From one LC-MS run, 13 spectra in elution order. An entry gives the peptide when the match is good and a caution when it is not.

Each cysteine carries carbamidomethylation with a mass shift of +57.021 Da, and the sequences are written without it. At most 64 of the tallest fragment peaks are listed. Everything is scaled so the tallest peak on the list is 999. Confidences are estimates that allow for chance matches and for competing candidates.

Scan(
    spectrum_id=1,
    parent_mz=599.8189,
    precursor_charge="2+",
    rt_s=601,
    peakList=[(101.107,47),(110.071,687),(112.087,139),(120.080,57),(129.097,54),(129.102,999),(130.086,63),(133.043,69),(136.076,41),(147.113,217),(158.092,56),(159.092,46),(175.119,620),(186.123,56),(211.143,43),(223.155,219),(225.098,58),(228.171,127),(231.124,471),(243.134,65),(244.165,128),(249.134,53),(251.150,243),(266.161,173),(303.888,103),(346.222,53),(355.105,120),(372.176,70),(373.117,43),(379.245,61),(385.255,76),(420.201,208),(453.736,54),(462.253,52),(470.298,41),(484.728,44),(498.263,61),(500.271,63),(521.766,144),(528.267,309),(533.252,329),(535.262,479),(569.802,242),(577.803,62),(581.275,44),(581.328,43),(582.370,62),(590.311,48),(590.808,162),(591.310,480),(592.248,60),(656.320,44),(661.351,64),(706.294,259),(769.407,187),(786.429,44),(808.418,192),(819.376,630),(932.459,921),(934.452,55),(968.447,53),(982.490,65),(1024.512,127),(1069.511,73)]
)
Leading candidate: KHLLNGDNMR as its M+1 isotope
Probability correct: 90%
Modifications: none | Monoisotopic mass: 1196.6084 Da | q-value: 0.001 | Source protein: Presequence protease, mitochondrial (PITRM1, Q5JRX3) | Measured neutral mass: 1197.623 Da (M+1 peak) | Order taken from the database: G6-D7, N8-M9
Annotated peaks: a1 at 101.107; immonium H at 110.071; immonium R-NH3 at 112.087; y1-NH3 at 158.092; y1 at 175.119; HL-CO internal at 223.155; b2-NH3 at 249.134; HL internal at 251.150; b2 at 266.161; b3 at 379.245; y3 at 420.201; y9++ at 535.262; precursor-H2O++ at 590.311; precursor-H2O++ M+1 at 590.808; y5 at 592.248; y6 at 706.294; y7 at 819.376; y8 at 932.459; y9 at 1069.511

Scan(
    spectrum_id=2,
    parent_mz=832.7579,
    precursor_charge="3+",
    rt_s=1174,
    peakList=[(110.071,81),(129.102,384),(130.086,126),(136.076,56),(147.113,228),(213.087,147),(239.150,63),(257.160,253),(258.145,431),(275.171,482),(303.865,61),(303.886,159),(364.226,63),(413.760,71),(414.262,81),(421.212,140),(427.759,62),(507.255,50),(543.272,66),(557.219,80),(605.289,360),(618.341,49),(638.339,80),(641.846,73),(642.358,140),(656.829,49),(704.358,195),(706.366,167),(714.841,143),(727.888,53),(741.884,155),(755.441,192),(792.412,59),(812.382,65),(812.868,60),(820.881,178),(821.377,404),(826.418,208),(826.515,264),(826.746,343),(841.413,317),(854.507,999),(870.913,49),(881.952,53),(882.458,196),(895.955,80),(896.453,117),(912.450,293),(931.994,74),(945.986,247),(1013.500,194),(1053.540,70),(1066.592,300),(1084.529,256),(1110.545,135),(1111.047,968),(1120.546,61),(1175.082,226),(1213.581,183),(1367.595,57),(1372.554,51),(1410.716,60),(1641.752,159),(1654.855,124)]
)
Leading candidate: VRKEEIVPDSQEATAHVSQDQK as its M+2 isotope
Probability correct: 85%
Could also be: VRKEEIVPDSQ(+0.98)EATAHVSQDQK as its M+1 isotope (10%)
Deamidation and a 13C precursor both add about 1 Da.
Modifications: none | Monoisotopic mass: 2493.2459 Da | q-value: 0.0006 | Source protein: Cardiomyopathy-associated protein 5 (CMYA5, Q8N3K9) | Measured neutral mass: 2495.252 Da (M+2 peak) | Order taken from the database: V1-E4, P8-D9, S10-Q11, S18-D20
Annotated peaks, taking the likeliest candidate: immonium H at 110.071; y1-H2O at 129.102; y1-NH3 at 130.086; y1 at 147.113; PD internal at 213.087; b2-NH3 at 239.150; b4++ at 257.160; y2-NH3 at 258.145; y2 at 275.171; y7++ at 421.212; b7++ at 427.759; y9++ at 507.255; PDSQE internal at 557.219; y5 at 605.289; b5 at 642.358; y6 at 704.358; y13++ at 714.841; b6 at 755.441; y15++ at 820.881; y15++ M+1 at 821.377; precursor-NH3+++ at 826.418; a7 at 826.515; precursor-NH3+++ M+1 at 826.746; y7 at 841.413; b7 at 854.507; b16++ at 895.955; b16++ M+1 at 896.453; y8 at 912.450; y9 at 1013.500; b9 at 1066.592; y10 at 1084.529; b20++ at 1110.545; y20-H2O++ at 1111.047; y11 at 1213.581; b12 at 1410.716

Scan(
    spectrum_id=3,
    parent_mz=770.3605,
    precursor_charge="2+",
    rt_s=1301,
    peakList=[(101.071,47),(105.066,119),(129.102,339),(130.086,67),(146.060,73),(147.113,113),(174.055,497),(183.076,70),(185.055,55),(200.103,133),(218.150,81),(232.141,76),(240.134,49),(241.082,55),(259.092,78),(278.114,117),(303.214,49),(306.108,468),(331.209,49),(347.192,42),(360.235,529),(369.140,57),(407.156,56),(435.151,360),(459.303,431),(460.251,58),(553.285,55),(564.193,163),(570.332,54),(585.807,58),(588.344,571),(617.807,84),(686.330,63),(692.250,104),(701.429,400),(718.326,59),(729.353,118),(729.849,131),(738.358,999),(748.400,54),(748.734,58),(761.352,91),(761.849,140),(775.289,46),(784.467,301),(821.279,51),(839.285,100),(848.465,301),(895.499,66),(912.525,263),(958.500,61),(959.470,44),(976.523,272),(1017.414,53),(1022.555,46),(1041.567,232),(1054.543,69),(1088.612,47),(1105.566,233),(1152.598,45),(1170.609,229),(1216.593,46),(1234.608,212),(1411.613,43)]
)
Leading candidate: SW(+31.99)EEQM(+15.99)IEVGRK
Probability correct: 90%
Modifications: dioxidation on W2 and oxidation on M6 | Monoisotopic mass: 1538.7035 Da | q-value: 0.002 | Source protein: Transcription factor A, mitochondrial (TFAM, Q00059) | Measured neutral mass: 1538.706 Da | Order taken from the database: S1-W2
Annotated peaks: immonium Q at 101.071; y1-H2O at 129.102; y1-NH3 at 130.086; y1 at 147.113; EE-H2O internal at 241.082; EE internal at 259.092; a2 at 278.114; y2 at 303.214; b2 at 306.108; y3 at 360.235; a3 at 407.156; b3 at 435.151; y4 at 459.303; y9++ at 553.285; b4 at 564.193; y5-H2O at 570.332; y10-CH4SO++ at 585.807; y5 at 588.344; y10++ at 617.807; b5 at 692.250; y6 at 701.429; y11-NH3++ at 718.326; precursor-CH4SO++ at 738.358; precursor-H2O++ at 761.352; precursor-NH3++ at 761.849; b6-CH4SO at 775.289; y7-CH4SO at 784.467; b6-H2O at 821.279; b6 at 839.285; y7 at 848.465; y8-CH4SO at 912.525; y8 at 976.523; b8-CH4SO at 1017.414; y9-CH4SO at 1041.567; y9 at 1105.566; y10-CH4SO at 1170.609; y10-H2O at 1216.593; y10 at 1234.608

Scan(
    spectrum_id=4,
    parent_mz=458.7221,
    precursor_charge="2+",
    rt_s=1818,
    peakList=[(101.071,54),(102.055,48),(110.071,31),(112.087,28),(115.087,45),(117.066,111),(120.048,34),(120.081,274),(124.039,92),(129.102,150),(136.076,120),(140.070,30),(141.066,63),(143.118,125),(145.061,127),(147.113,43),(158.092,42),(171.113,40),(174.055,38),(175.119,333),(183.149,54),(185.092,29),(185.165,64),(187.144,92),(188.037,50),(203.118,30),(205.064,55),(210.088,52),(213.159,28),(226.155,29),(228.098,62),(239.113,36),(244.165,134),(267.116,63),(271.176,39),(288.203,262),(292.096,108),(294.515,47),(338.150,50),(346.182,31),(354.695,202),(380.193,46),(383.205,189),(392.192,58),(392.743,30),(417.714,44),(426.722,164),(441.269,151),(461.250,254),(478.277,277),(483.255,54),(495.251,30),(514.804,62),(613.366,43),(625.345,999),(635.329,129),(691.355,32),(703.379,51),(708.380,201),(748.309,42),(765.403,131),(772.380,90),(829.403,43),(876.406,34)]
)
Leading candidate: SGM(+15.99)FW(+3.99)LR
Probability correct: 90%
Modifications: oxidation on M3 and oxidation to kynurenine on W5 | Monoisotopic mass: 915.4273 Da | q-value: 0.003 | Source protein: Cytochrome b-c1 complex subunit 1, mitochondrial (UQCRC1, P31930) | Measured neutral mass: 915.430 Da | Order taken from the database: none
Annotated peaks: immonium R-NH3 at 112.087; a2 at 117.066; immonium F at 120.081; b2 at 145.061; y1-NH3 at 158.092; y1 at 175.119; GM(+15.99) internal at 205.064; b3-CH4SO at 228.098; y2-NH3 at 271.176; y2 at 288.203; b3 at 292.096; FW(+3.99) internal at 338.150; precursor-CH4SO++ at 426.722; y3-NH3 at 461.250; y3 at 478.277; y4 at 625.345; y5-CH4SO at 708.380; y6-CH4SO at 765.403; y5 at 772.380; y6 at 829.403

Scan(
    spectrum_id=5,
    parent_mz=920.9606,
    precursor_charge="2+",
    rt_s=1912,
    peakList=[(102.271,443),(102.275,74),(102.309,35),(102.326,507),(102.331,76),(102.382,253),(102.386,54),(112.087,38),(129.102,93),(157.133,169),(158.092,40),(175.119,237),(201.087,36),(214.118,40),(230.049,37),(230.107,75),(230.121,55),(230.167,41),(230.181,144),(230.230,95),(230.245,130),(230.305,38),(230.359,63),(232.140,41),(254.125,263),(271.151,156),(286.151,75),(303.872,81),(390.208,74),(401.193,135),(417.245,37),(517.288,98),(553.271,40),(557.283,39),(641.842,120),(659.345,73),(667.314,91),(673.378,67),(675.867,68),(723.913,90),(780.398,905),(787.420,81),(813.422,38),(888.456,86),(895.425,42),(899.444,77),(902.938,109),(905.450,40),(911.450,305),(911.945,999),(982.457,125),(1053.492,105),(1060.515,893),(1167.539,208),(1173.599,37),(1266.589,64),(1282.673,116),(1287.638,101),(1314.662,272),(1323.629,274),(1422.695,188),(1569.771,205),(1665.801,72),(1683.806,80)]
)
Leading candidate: NRFVGVNASDINYSAGR as its M+1 isotope
Probability correct: 99%
Modifications: none | Monoisotopic mass: 1838.9024 Da | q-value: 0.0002 | Source protein: Prostaglandin reductase 3 (PTGR3, Q8N4Q0) | Measured neutral mass: 1839.907 Da (M+1 peak) | Order taken from the database: N1-R2, G5-V6, S14-A15
Annotated peaks: immonium R-NH3 at 112.087; y1-NH3 at 158.092; y1 at 175.119; VN internal at 214.118; y2 at 232.140; b2-NH3 at 254.125; b2 at 271.151; y3-NH3 at 286.151; y4 at 390.208; b3-NH3 at 401.193; b4 at 517.288; y5 at 553.271; b5-NH3 at 557.283; y6 at 667.314; b6 at 673.378; y7 at 780.398; b7 at 787.420; y8 at 895.425; precursor-H2O++ at 911.450; precursor-NH3++ at 911.945; y9 at 982.457; y10 at 1053.492; b10 at 1060.515; y11 at 1167.539; b11 at 1173.599; b12 at 1287.638; y13 at 1323.629; y14 at 1422.695; y15 at 1569.771; b16 at 1665.801

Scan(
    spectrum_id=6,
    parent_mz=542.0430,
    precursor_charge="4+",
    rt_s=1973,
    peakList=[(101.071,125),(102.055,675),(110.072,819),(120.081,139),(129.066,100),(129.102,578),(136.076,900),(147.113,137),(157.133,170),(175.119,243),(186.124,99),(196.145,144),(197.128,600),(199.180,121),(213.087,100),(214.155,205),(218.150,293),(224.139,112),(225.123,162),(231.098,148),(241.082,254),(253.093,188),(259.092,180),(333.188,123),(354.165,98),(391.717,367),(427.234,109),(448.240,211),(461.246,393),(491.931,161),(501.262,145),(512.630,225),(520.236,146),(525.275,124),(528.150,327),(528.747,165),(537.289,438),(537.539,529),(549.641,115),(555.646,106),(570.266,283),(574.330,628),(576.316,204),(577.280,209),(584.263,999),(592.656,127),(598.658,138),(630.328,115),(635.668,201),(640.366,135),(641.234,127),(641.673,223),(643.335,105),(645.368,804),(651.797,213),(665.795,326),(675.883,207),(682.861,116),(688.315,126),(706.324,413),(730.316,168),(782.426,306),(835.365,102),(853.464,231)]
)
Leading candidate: QLEEEGKAKNALAHALQSAR as its M+1 isotope
Probability correct: 99%
Modifications: none | Monoisotopic mass: 2163.1396 Da | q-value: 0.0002 | Source protein: Myosin-6 (MYH6, P13533) | Measured neutral mass: 2164.143 Da (M+1 peak) | Order taken from the database: Q1-L2, G6-K7, N10-L12, S18-A19
Annotated peaks: a1 at 101.071; immonium E at 102.055; immonium H at 110.072; y1 at 175.119; GK internal at 186.124; a2 at 214.155; b2-H2O at 224.139; b2-NH3 at 225.123; EE-CO internal at 231.098; EE-H2O internal at 241.082; EE internal at 259.092; y3 at 333.188; b3-NH3 at 354.165; y7++ at 391.717; y8++ at 427.234; y4 at 461.246; y15+++ at 512.630; precursor-H2O++++ at 537.289; precursor-NH3++++ at 537.539; y16+++ at 555.646; y5 at 574.330; y11++ at 576.316; y17+++ at 598.658; y12++ at 640.366; y18+++ at 641.673; y6 at 645.368; y13++ at 675.883; b13-H2O++ at 682.861; y7 at 782.426; y8 at 853.464

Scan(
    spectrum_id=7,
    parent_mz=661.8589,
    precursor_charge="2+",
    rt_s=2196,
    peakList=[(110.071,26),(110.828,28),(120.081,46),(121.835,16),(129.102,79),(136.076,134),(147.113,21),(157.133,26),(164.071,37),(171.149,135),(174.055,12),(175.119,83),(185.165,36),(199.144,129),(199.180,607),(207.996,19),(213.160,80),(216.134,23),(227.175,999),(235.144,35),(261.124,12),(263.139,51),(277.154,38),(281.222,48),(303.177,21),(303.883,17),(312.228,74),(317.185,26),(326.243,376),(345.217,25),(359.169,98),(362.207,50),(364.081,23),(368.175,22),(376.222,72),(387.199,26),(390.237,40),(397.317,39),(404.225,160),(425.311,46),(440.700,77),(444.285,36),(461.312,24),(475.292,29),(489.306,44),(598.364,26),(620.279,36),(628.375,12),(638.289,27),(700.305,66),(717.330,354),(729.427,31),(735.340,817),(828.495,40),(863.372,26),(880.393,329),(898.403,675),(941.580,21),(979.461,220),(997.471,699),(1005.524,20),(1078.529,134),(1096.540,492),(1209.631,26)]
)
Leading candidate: LLVHQRM(+31.99)HTR
Probability correct: 25%
Measured neutral mass: 1321.703 Da
Annotated peaks: immonium H at 110.071; y1 at 175.119; LV-CO internal at 185.165; a2 at 199.180; LV internal at 213.160; b2 at 227.175; b3 at 326.243; y7-H2O at 979.461; y7 at 997.471; y8-H2O at 1078.529; y8 at 1096.540; y9 at 1209.631

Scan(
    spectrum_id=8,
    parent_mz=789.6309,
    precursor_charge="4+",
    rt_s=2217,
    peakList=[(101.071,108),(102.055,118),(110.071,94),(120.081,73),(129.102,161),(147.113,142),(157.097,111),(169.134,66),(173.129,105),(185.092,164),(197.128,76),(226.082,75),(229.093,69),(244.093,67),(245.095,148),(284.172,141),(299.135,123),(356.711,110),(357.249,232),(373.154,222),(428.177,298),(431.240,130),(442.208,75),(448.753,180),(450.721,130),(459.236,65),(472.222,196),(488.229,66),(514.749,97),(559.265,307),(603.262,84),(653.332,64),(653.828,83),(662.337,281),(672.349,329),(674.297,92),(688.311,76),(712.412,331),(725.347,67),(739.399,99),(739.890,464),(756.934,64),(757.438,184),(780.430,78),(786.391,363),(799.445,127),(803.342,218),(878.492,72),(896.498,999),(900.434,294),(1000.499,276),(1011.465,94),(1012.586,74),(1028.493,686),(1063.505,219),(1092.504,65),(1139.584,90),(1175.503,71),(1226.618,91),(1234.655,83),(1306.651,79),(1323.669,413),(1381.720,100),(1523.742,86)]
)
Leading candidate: MREAALNNQPMQVM(+15.99)AEPSNEPSPALFHK as its M+2 isotope
Probability correct: 50%
Could also be: MREAALNNQPM(+15.99)QVMAEPSNEPSPALFHK as its M+2 isotope (45%)
Localization is not certain.
Source protein: Histone-lysine N-methyltransferase SMYD1 (SMYD1, Q8NB12) | Measured neutral mass: 3154.494 Da (M+2 peak)
Annotated peaks, taking the likeliest candidate: immonium Q at 101.071; immonium E at 102.055; immonium H at 110.071; immonium F at 120.081; y1-H2O at 129.102; y1 at 147.113; PS-CO internal at 157.097; PS internal at 185.092; NE-H2O internal at 226.082; NN internal at 229.093; NE internal at 244.093; y2 at 284.172; PSN internal at 299.135; y6++ at 356.711; EPSN internal at 428.177; y3 at 431.240; b8-NH3++ at 442.208; y8++ at 448.753; b8++ at 450.721; b4 at 488.229; b9++ at 514.749; b5 at 559.265; PMQVM(+15.99) internal at 603.262; y12-H2O++ at 653.332; y12-NH3++ at 653.828; y12++ at 662.337; b6 at 672.349; PMQVM(+15.99)A internal at 674.297; y6 at 712.412; b7 at 786.391; y7 at 799.445; y8-H2O at 878.492; y8 at 896.498; b8 at 900.434; a9 at 1000.499; b9-NH3 at 1011.465; b9 at 1028.493; y19++ at 1063.505; y10 at 1139.584; y11 at 1226.618; y12-NH3 at 1306.651; y12 at 1323.669; y14 at 1523.742

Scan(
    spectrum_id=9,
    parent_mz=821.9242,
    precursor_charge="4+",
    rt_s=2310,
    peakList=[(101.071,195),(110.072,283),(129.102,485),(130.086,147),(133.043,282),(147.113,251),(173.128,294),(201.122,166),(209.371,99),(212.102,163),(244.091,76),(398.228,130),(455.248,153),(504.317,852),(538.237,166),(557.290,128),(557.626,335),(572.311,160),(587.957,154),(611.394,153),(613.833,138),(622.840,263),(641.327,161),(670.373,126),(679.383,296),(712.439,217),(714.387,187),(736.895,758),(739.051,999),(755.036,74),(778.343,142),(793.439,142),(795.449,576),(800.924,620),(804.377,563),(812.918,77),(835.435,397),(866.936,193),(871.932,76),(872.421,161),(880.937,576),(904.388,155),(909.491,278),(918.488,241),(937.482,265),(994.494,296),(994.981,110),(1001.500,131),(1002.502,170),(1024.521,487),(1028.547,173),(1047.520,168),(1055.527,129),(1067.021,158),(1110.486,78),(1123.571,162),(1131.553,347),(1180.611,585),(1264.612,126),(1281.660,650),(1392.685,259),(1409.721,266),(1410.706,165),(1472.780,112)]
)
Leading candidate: LRNKVTPNGYTLDQCIQTGVDNPGHPFIK as its M+2 isotope
Probability correct: 99%
Modifications: only the fixed ones | Monoisotopic mass: 3281.6615 Da | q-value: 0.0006 | Source protein: Creatine kinase S-type, mitochondrial (CKMT2, P17540) | Measured neutral mass: 3283.668 Da (M+2 peak) | Order taken from the database: L1-V5, P7-Y10, P23-H25, P26-I28
Annotated peaks: immonium Q at 101.071; immonium H at 110.072; y1-H2O at 129.102; y1-NH3 at 130.086; immonium C(cam) at 133.043; y1 at 147.113; VT-CO internal at 173.128; VT internal at 201.122; PN internal at 212.102; DQ internal at 244.091; y7++ at 398.228; y8++ at 455.248; y4 at 504.317; b10++ at 572.311; b5 at 611.394; b11-H2O++ at 613.833; b11++ at 622.840; y12++ at 641.327; b12-H2O++ at 670.373; b12++ at 679.383; b6 at 712.439; b13++ at 736.895; y7 at 795.449; b14++ at 800.924; b15-H2O++ at 871.932; b15-NH3++ at 872.421; b15++ at 880.937; y8 at 909.491; b16++ at 937.482; b17++ at 1001.500; y9 at 1024.521; y10 at 1123.571; y11 at 1180.611; y12-NH3 at 1264.612; y12 at 1281.660; y13-NH3 at 1392.685; y13 at 1409.721; b13 at 1472.780

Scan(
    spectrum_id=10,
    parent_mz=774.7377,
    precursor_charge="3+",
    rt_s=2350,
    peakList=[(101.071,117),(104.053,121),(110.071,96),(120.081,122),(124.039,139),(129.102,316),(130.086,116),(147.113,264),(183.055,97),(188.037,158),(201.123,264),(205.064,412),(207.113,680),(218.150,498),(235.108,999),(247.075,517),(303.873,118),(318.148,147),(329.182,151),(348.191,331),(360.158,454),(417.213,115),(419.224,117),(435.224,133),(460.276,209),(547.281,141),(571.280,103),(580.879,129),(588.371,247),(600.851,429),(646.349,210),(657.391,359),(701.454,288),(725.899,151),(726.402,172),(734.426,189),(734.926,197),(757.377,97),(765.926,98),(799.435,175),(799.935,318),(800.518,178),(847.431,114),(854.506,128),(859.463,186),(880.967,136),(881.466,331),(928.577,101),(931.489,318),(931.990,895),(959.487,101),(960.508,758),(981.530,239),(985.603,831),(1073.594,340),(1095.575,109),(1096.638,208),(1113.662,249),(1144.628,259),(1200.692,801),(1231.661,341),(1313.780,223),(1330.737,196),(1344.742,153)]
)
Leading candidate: MDLVTYFGKRPPGVLHCTTK as its M+2 isotope
Probability correct: 90%
Modifications: only the fixed ones | Monoisotopic mass: 2319.1868 Da | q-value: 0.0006 | Source protein: 2',3'-cyclic-nucleotide 3'-phosphodiesterase (CNP, P09543) | Measured neutral mass: 2321.191 Da (M+2 peak) | Order taken from the database: M1-D2, G8-T19
Annotated peaks: immonium M at 104.053; immonium H at 110.071; immonium F at 120.081; y1-H2O at 129.102; y1-NH3 at 130.086; y1 at 147.113; b2 at 247.075; b3 at 360.158; y13++ at 725.899; y13++ M+1 at 726.402; y14++ at 799.435; y14++ M+1 at 799.935; y15++ at 880.967; y15++ M+1 at 881.466; y16++ at 931.489; y16++ M+1 at 931.990

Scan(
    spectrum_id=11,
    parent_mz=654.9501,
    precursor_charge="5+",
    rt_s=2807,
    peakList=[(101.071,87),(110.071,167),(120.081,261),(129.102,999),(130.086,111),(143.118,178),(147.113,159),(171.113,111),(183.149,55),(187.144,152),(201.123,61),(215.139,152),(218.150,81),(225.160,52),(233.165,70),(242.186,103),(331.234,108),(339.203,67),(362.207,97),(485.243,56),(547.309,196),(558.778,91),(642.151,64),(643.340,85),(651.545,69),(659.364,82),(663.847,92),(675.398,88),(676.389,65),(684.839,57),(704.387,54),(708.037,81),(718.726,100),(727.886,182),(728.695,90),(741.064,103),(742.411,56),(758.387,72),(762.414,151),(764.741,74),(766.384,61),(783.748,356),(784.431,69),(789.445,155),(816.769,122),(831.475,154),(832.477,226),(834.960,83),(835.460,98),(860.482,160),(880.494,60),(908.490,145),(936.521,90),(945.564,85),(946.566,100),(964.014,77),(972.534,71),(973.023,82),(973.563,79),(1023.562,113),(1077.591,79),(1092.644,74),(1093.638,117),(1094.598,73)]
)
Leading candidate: LKEVQM(+15.99)HSFPLQFTLHCALLANKTDLAK as its M+1 isotope
Probability correct: 95%
Modifications: oxidation on M6 | Monoisotopic mass: 3268.7101 Da | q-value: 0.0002 | Source protein: Leucine-rich PPR motif-containing protein, mitochondrial (LRPPRC, P42704) | Measured neutral mass: 3269.714 Da (M+1 peak) | Order taken from the database: L1-K2, E3-S8, P10-L11, Q12-F13, L15-H16, C17-A18, T24-D25
Annotated peaks: immonium Q at 101.071; immonium H at 110.071; immonium F at 120.081; y1-H2O at 129.102; y1-NH3 at 130.086; y1 at 147.113; y2-NH3 at 201.123; y2 at 218.150; b2-NH3 at 225.160; b2 at 242.186; y3 at 331.234; PLQ internal at 339.203; FTL internal at 362.207; b8++ at 485.243; y5 at 547.309; b9++ at 558.778; y12++ at 659.364; b11++ at 663.847; y6 at 675.398; y19+++ at 718.726; b18+++ at 728.695; b19+++ at 766.384; y14++ at 784.431; y7 at 789.445; y15++ at 834.960; y15++ M+1 at 835.460; y8 at 860.482; y17-NH3++ at 964.014; y17++ at 972.534; y9 at 973.563; y19++ at 1077.591

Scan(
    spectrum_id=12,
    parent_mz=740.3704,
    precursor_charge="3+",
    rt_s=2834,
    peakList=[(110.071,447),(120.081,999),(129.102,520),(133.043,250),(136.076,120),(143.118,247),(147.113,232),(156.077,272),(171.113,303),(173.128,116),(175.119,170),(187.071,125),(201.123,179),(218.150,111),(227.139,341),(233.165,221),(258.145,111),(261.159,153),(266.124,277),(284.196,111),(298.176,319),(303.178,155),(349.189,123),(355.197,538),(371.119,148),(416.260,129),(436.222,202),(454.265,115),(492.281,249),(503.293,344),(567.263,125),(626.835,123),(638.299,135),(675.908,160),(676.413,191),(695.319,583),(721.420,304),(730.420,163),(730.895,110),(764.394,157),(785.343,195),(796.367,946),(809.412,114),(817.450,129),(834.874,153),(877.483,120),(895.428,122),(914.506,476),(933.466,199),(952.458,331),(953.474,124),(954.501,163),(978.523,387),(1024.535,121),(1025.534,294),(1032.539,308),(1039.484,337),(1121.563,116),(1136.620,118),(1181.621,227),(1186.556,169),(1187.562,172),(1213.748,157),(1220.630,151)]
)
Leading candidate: AVLM(+15.99)GTKDTVFSGVTGAMSMAK as its M+1 isotope
Probability correct: 99%
Modifications: oxidation on M4 | Monoisotopic mass: 2217.0843 Da | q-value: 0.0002 | Source protein: Perilipin-4 (PLIN4, Q96Q06) | Measured neutral mass: 2218.089 Da (M+1 peak) | Order taken from the database: A1-V2, M4-T9
Annotated peaks: immonium F at 120.081; y1-H2O at 129.102; a2 at 143.118; y1 at 147.113; b2 at 171.113; y2-NH3 at 201.123; y2 at 218.150; GVT internal at 258.145; b3 at 284.196; y3 at 349.189; y4 at 436.222; y5 at 567.263; y6 at 638.299; y7 at 695.319; y8 at 796.367; y9 at 895.428; b9 at 933.466; y10 at 952.458; b10 at 1032.539; y11 at 1039.484; y12 at 1186.556; y12 M+1 at 1187.562

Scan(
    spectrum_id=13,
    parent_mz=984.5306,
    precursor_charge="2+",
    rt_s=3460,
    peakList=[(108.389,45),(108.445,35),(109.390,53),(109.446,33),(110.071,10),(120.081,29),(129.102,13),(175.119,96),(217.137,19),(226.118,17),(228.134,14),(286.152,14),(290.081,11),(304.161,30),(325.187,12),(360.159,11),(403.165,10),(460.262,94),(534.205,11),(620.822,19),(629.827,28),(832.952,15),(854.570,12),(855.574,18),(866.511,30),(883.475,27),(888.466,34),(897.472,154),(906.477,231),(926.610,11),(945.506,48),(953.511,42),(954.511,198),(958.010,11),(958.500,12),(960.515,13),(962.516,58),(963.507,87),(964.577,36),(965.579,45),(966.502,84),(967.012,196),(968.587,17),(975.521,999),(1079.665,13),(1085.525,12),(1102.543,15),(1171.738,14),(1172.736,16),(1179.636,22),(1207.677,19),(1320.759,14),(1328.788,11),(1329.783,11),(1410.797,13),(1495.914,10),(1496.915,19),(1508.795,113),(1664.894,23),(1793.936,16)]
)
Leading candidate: (+210.20)-GNAQERPSETIDRER
Probability correct: 35%
Measured neutral mass: 1967.047 Da
Annotated peaks: y1 at 175.119; y2-H2O at 286.152; y2 at 304.161; y3 at 460.262; y10-H2O++ at 620.822; y10++ at 629.827; b13++ at 832.952; b6 at 866.511; b14-H2O++ at 888.466; b14++ at 897.472; precursor-H2O++ at 975.521; y9-NH3 at 1085.525; y9 at 1102.543; b9 at 1179.636; b12 at 1508.795; b13 at 1664.894; b14 at 1793.936

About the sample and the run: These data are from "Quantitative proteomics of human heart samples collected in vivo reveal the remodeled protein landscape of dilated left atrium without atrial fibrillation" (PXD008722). The origin of the sample is Homo sapiens. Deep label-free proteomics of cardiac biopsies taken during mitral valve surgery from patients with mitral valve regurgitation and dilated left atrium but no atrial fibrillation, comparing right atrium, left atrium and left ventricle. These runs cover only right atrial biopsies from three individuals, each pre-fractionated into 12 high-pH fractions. enzyme=trypsin. For these measurements the instrument was Q Exactive and fragmentation was done by HCD.